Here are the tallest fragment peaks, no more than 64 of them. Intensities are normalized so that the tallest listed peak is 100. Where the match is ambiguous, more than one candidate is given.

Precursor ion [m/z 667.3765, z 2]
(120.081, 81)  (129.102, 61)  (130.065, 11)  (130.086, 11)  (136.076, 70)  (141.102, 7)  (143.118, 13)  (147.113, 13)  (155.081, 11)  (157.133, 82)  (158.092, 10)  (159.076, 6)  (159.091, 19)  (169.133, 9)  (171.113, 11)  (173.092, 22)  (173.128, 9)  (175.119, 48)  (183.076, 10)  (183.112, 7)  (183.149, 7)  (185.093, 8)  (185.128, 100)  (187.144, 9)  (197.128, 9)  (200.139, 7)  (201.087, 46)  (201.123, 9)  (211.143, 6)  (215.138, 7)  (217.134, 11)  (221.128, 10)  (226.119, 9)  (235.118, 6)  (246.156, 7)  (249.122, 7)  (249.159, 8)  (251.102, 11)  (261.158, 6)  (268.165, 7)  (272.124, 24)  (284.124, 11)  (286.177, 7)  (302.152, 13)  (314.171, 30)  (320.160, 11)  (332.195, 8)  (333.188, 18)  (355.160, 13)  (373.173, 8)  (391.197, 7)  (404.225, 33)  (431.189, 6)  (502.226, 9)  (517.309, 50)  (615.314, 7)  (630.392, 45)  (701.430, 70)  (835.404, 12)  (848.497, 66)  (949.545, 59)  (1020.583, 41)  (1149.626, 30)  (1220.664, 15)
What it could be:
1. IAEATFAILASAR, probability 0.99
Formula: C60H100N16O18 | Theoretical neutral mass: 1332.7402 Da | Precursor mass error: -1.3 ppm | Intensity explained: 70%
Peak assignments:
- 185.128: b2
- 157.133: a2
- 120.081: Imm-F
- 701.430: y7
- 848.497: y8
- 949.545: y9
- 517.309: y5
- 175.119: y1
- 201.087: internal AE
- 630.392: y6
- 1020.583: y10
- 404.225: y4
- 1149.626: y11
- 314.171: b3
- 272.124: internal AEA
- 173.092: internal AT
- 333.188: y3
- 1220.664: y12
- 302.152: internal ATF-H2O
- 320.160: internal ATF
- 155.081: internal AT-H2O
- 158.092: y1-NH3
- 221.128: internal TF-CO
- 183.076: internal AE-H2O
- 373.173: internal AEAT
- 332.195: internal FAI
- 286.177: a3
- 246.156: y2
- 391.197: internal ATFA
- 249.122: internal TF
- 615.314: b6-H2O
- 159.076: internal AS

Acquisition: Sample details: organism: polyphosphate accumulating organism enrichment (Ca. Accumulibacter, Dechloromonas); material: extracellular polymeric substances of enrichment biomass; treatment: 13C-acetate labelling; medium: mineral medium with acetate and yeast extract; setting: anaerobic-aerobic sequencing batch reactor, end of aerobic phase; extract: alkaline EPS extraction (0.1 M NaOH, 80 °C). The peptides result from digestion with trypsin. Spectra were recorded on Q Exactive using HCD fragmentation.